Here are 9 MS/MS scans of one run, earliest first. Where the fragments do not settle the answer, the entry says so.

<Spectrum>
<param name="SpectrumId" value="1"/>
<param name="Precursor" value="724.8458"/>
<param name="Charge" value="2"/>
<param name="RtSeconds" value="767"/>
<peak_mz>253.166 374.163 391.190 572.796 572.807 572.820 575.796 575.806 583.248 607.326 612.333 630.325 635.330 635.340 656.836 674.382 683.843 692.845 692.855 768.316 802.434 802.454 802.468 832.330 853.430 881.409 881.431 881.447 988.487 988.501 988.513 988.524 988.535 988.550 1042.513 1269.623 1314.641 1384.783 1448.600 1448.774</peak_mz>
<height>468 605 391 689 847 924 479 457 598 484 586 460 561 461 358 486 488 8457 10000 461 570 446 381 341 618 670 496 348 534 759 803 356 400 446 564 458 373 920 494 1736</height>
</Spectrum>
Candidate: SFGVLMFEM[+15.9949]LTGT - 55% / SFGVLM[+15.9949]FEMLTGT - 5%
Neutral mass: 1447.677 Da
What each peak is for the leading candidate:
m/z 391.19: b4
m/z 635.33: b6
m/z 881.41: y8-CH4SO
m/z 607.33: a6
m/z 692.85: prec-CH4SO^2

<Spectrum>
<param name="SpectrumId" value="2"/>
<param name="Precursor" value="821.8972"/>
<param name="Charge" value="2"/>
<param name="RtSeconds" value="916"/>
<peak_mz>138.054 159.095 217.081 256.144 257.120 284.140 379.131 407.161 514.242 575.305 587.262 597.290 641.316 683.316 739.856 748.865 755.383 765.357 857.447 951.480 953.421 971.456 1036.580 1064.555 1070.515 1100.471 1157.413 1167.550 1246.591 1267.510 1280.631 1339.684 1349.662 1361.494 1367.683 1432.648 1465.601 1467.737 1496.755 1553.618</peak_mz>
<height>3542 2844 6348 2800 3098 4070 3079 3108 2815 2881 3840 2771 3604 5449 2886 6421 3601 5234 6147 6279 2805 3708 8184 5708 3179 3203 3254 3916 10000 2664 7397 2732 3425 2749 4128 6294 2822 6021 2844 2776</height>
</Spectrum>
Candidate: LPWGGRSPGGVSESEAG - 90%
Calculated monoisotopic mass: 1641.7747 Da; Bond coverage: 7 of 16; Neutral mass: 1641.780 Da
What each peak is:
m/z 1246.59: y14
m/z 1432.65: y15
m/z 765.36: y16^2
m/z 1064.56: b11
m/z 1280.63: b13
m/z 1367.68: b14
m/z 1496.76: b15
m/z 748.87: b15^2
m/z 1349.66: b14-H2O
m/z 739.86: b15-H2O^2
m/z 1036.58: a11
m/z 1339.68: a14
m/z 641.32: internal PWGGRS
m/z 159.10: imm W

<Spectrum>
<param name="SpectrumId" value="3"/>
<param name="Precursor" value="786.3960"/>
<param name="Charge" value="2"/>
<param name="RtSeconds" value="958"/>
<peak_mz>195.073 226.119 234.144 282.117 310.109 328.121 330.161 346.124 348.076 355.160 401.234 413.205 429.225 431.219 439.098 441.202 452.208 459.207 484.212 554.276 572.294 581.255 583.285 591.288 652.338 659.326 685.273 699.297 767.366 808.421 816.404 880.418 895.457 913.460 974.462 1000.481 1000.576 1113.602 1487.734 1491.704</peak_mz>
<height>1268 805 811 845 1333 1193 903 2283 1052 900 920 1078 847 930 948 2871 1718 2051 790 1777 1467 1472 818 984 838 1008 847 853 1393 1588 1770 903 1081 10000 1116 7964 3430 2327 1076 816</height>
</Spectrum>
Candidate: ETDLISPPQEEVKS - 99%
Calculated monoisotopic mass: 1570.7726 Da; Bond coverage: 7 of 13; Neutral mass: 1570.777 Da
What each peak is:
m/z 234.14: y2
m/z 591.29: y5
m/z 816.40: y7
m/z 913.46: y8
m/z 1000.48: y9
m/z 1113.60: y10
m/z 346.12: b3
m/z 459.21: b4
m/z 572.29: b5
m/z 659.33: b6
m/z 895.46: y8-H2O
m/z 328.12: b3-H2O
m/z 441.20: b4-H2O
m/z 554.28: b5-H2O
m/z 431.22: a4
m/z 226.12: internal PQ
m/z 330.16: internal TDL
m/z 355.16: internal PQE
m/z 452.21: internal PPQE
m/z 581.26: internal PPQEE

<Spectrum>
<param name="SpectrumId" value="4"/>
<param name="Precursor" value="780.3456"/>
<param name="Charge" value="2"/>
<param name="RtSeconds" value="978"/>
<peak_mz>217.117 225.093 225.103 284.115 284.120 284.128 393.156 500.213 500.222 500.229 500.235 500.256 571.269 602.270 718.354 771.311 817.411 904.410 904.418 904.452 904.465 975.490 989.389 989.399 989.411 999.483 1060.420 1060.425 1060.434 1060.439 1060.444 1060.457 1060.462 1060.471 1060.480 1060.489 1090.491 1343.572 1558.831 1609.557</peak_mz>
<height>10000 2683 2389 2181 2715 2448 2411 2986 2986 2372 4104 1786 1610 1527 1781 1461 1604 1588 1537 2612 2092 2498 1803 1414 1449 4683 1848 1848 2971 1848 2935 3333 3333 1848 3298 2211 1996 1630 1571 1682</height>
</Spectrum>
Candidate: SHVDYSNWAPGEPT - 90%
Calculated monoisotopic mass: 1558.6688 Da; Bond coverage: 5 of 13; Neutral mass: 1558.677 Da
What each peak is:
m/z 217.12: y2
m/z 500.24: y5
m/z 571.27: y6
m/z 225.10: b2
m/z 602.27: b5
m/z 989.41: b8
m/z 1060.44: b9
m/z 1343.57: b12
m/z 393.16: b7-H2O^2
m/z 771.31: prec-H2O^2
m/z 284.13: internal PGE

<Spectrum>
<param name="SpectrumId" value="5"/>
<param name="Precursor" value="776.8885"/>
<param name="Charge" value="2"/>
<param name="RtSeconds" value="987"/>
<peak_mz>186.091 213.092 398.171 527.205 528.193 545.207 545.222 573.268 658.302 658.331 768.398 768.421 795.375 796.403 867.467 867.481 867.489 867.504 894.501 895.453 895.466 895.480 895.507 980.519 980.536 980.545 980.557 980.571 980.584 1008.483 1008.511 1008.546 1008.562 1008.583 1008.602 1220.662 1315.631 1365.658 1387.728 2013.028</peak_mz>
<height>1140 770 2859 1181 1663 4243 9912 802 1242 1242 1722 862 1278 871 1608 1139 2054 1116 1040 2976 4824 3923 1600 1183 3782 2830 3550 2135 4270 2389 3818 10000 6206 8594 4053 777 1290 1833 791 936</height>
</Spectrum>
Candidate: GPERDQLVIPDGQE - 90%
Calculated monoisotopic mass: 1551.7529 Da; Bond coverage: 4 of 13; Neutral mass: 1551.762 Da
What each peak is:
m/z 545.22: y5
m/z 658.30: y6
m/z 796.40: b7
m/z 895.47: b8
m/z 1008.55: b9
m/z 1220.66: b11
m/z 527.21: y5-H2O
m/z 528.19: y5-NH3
m/z 980.52: y9-H2O
m/z 1387.73: b13-H2O
m/z 867.47: a8
m/z 980.56: a9
m/z 768.40: prec-NH3^2
m/z 398.17: internal PDGQ

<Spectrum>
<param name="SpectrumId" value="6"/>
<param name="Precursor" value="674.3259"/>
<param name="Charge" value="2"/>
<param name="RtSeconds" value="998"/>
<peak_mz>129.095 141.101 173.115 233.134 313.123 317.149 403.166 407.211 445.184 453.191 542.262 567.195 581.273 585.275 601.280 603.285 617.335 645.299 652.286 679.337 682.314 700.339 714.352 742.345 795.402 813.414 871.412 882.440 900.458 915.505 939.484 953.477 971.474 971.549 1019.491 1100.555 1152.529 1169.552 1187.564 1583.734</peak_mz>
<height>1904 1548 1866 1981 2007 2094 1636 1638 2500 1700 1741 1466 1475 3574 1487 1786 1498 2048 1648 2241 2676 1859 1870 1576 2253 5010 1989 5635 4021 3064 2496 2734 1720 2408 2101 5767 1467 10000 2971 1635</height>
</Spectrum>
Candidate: APPPYSSISAESAA - 90%
Calculated monoisotopic mass: 1346.6354 Da; Bond coverage: 6 of 13; Neutral mass: 1346.637 Da
What each peak is:
m/z 700.34: b7
m/z 813.41: b8
m/z 900.46: b9
m/z 971.47: b10
m/z 1100.56: b11
m/z 1187.56: b12
m/z 682.31: b7-H2O
m/z 795.40: b8-H2O
m/z 882.44: b9-H2O
m/z 953.48: b10-H2O
m/z 1169.55: b12-H2O
m/z 141.10: a2
m/z 542.26: internal PPPYS

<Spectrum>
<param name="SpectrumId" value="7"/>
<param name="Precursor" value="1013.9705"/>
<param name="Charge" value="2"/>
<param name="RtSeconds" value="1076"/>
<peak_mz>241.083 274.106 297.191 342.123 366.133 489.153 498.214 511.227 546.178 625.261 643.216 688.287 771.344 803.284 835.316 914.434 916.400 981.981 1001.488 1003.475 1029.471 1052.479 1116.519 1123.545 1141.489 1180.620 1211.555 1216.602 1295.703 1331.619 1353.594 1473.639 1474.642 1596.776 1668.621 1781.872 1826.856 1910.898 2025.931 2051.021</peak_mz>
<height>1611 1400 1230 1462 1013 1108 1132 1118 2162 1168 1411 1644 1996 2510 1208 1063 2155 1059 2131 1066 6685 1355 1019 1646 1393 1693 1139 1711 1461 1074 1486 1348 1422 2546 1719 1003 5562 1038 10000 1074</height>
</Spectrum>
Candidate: DWDEDAPAKIPDEEATKP - 60%
Neutral mass: 2025.926 Da
What each peak is:
m/z 1295.70: y12
m/z 546.18: b4
m/z 1141.49: b10
m/z 1353.59: b12
m/z 771.34: y7-H2O
m/z 1180.62: y11-H2O
m/z 643.22: b5-H2O
m/z 1123.55: b10-H2O

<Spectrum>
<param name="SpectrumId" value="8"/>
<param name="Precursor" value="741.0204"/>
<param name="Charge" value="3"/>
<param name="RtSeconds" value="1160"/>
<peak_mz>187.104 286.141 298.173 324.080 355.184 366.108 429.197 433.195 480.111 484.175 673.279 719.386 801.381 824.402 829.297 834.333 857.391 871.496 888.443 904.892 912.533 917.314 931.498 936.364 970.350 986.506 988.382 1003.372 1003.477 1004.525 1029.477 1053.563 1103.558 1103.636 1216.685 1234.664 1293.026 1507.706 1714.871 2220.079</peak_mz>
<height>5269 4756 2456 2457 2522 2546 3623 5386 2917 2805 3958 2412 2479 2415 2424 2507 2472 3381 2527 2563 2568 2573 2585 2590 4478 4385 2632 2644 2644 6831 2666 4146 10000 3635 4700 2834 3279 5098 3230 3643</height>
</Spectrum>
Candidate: DVAFVKDQTVIQNTDGNNNE - 90%
Calculated monoisotopic mass: 2220.0295 Da; Bond coverage: 5 of 19; Neutral mass: 2220.039 Da
What each peak is:
m/z 286.14: b3
m/z 433.20: b4
m/z 1004.53: b9
m/z 1103.56: b10
m/z 1216.69: b11
m/z 988.38: y9-NH3
m/z 986.51: b9-H2O
m/z 1714.87: b16-NH3
m/z 187.10: a2

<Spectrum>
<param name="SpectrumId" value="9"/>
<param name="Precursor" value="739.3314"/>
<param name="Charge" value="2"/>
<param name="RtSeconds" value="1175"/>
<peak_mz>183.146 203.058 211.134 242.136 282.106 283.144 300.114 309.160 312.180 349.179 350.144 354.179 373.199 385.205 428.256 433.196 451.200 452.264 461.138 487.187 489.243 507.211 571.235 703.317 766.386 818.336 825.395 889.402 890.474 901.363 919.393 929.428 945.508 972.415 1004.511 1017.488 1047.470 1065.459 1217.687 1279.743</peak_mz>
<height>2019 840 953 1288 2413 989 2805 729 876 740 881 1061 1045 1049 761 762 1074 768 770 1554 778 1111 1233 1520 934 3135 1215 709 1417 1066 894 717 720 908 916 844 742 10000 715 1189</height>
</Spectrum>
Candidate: DSPIPGAGAYADDTAG - 90%
Calculated monoisotopic mass: 1476.6369 Da; Bond coverage: 4 of 15; Neutral mass: 1476.648 Da
What each peak is:
m/z 1065.46: y12
m/z 300.11: b3
m/z 766.39: b9
m/z 929.43: b10
m/z 1047.47: y12-H2O
m/z 282.11: b3-H2O
m/z 283.14: internal PGAG
m/z 354.18: internal PGAGA

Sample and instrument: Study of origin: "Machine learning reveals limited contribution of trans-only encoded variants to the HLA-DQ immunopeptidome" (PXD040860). The sample material stems from Homo sapiens. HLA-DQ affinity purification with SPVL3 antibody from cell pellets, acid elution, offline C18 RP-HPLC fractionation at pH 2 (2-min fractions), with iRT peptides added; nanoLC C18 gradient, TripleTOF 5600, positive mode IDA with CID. Recorded for this sample: run type: fraction series; strain: IHW09031; material: HLA-homozygous B lymphoblastoid cells; medium: RPMI with 15% fetal bovine serum and sodium pyruvate; extract: HLA-DQ-bound peptides (SPVL3 antibody affinity eluate); fraction: RP-HPLC fraction 19. No protease was added before measurement. MS used: TripleTOF 5600.